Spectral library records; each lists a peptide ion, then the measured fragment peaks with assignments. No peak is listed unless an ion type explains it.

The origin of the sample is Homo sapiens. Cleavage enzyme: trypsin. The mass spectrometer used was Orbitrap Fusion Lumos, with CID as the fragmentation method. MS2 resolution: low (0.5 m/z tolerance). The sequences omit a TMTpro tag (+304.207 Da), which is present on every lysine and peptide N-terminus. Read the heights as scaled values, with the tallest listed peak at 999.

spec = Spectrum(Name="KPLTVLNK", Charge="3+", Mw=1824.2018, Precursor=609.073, peak_list=[(369.24, 557, "b_1(2+)"), (451.34, 442, "y_1"), (524.94, 373, "b_4(2+)"), (548.43, 528, "y_2-NH3"), (565.38, 545, "y_2"), (574.28, 687, "b_5(2+)"), (603.36, 569, "parent-H2O(3+)"), (630.96, 999, "b_6(2+)"), (678.52, 409, "y_3"), (688.31, 636, "b_7(2+)"), (1088.72, 328, "y_7")])
Assignment confidence: high